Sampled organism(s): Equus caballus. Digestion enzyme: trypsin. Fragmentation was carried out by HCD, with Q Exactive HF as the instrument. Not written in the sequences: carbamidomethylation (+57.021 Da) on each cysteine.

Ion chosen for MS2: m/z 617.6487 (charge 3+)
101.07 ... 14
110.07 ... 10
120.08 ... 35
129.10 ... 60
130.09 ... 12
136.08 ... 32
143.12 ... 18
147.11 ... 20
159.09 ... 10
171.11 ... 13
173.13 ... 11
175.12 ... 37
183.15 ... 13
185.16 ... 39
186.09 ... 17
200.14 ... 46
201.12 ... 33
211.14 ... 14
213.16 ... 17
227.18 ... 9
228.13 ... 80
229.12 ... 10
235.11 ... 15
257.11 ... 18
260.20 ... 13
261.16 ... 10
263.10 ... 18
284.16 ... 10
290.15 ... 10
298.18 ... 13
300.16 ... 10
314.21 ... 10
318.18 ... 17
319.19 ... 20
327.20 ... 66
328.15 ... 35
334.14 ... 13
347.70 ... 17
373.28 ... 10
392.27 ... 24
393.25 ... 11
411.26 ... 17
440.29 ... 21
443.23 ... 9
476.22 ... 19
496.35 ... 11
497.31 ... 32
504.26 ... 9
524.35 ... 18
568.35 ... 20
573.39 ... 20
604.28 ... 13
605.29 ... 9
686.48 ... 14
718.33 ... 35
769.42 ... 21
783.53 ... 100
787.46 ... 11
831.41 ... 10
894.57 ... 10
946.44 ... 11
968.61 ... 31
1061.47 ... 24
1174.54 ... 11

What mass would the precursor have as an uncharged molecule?
1849.924 Da, obtained as 3 × (m/z − 1.00728).

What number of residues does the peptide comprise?
Residue count: 15.

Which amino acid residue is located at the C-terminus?
Arginine (R)

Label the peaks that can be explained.
y1+ = 175.12; y2+ = 290.15; y3+ = 476.22; y4+ = 604.28; y5+ = 718.33; y6+ = 831.41; y7+ = 946.44; y8+ = 1061.47; y9+ = 1174.54; b2+ = 213.16; a2+ = 185.16; Q immonium = 101.07; Y immonium = 136.08; W immonium = 159.09

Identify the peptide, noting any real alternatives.
LVYSTLIDDLNQWDR (0.99)

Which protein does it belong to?
Uncharacterized protein (LOC102148236, A0A9L0RG39), residues 154 to 168.

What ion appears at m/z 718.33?
Ion y5+ is the peak at m/z 718.33: the last 5 residues (NQWDR), charge 1+.

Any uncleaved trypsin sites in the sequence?
Zero missed sites.

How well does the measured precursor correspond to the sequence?
Theoretical m/z = 617.6476, thus error = +1.8 ppm.